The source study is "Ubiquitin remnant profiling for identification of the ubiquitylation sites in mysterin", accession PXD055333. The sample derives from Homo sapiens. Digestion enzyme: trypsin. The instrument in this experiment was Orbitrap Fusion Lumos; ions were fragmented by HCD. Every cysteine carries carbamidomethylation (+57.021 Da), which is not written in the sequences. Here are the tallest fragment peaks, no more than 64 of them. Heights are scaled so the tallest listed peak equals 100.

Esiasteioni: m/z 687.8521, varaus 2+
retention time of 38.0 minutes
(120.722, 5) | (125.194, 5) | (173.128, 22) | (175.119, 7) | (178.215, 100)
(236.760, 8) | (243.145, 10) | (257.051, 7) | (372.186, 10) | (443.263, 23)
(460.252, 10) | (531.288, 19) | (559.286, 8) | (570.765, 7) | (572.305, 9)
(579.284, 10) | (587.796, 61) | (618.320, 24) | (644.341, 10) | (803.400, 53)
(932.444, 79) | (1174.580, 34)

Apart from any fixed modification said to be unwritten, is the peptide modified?
Yes, it has a diglycine remnant of ubiquitin on K3.

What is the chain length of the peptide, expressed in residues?
12 amino acid residues.

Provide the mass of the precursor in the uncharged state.
1373.690 Da, calculated as (m/z − 1.00728) × 2.

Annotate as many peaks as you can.
y9: 932.444
y10^2: 587.796
y8: 803.400
y10: 1174.580
y6: 618.320
b3: 443.263
a2: 173.128
y5: 531.288
internal K[+114.0429]E: 372.186
y11^2: 644.341
y10-17^2: 579.284
y4: 460.252
b4: 572.305
y1: 175.119

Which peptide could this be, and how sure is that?
1) SIK[+114.0429]ENASAGVER - 99%

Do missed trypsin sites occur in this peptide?
Zero missed sites.

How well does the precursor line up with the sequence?
Theoretical m/z 687.8522; mass error -0.2 ppm.

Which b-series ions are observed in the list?
b3 and b4.